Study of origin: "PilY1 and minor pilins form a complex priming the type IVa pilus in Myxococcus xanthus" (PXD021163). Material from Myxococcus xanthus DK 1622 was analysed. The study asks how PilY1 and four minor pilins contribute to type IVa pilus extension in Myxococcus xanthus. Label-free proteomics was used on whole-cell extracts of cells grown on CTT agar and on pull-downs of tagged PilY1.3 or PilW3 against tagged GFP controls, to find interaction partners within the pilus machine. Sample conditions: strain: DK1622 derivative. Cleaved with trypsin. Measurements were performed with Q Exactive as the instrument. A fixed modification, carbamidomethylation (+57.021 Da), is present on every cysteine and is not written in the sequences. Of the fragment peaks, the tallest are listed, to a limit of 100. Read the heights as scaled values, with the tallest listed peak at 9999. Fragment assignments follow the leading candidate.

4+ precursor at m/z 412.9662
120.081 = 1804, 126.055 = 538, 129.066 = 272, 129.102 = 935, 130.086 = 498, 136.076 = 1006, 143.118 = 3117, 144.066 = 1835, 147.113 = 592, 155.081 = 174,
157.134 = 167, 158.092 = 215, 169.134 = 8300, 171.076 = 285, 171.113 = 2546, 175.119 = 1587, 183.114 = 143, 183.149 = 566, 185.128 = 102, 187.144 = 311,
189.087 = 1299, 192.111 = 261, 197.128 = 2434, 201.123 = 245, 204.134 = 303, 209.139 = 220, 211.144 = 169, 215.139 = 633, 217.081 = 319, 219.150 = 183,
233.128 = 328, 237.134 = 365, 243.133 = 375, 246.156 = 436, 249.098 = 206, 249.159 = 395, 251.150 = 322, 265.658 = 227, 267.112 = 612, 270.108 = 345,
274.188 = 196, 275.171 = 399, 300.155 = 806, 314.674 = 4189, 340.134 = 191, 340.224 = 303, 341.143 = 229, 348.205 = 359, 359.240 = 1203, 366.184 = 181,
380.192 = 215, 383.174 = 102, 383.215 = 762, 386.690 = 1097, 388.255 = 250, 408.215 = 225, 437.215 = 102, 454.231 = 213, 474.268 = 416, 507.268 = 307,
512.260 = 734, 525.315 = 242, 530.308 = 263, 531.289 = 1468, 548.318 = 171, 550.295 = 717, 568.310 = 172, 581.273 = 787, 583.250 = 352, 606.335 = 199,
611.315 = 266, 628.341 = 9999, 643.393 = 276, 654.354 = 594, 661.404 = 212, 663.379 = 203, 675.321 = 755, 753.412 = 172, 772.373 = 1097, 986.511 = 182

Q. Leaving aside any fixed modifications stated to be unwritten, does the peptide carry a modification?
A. Modifications to report: none.

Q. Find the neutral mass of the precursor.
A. 1647.836 Da, found by subtracting 1.00728 from the m/z and multiplying the difference by 4.

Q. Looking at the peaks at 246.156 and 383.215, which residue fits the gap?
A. That is a gap of 137.059, so it matches histidine (H) (residue mass 137.059).

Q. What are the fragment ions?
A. 175.119: y1 | 246.156: y2 | 383.215: y3 | 192.111: y3^2+ | 512.260: y4 | 675.321: y5 | 772.373: y6 | 386.690: y6^2+ | 986.511: y8 | 408.215: y10^3+ | 217.081: b2 | 158.092: y1-17 | 189.087: a2 | 136.076: imm. Y

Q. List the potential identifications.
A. DTPLHVTLPYEHAR, probability 99%

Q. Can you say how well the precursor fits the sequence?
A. The error is -0.7 ppm relative to the theoretical m/z of 412.9665.

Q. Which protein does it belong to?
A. Sigma-54 dependent transcriptional regulator, Fis family (MXAN_3095, Q1D7S5), residues 8 to 21.

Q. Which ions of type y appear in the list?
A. y1, y2, y3, y4, y5, y6, y8 and y10.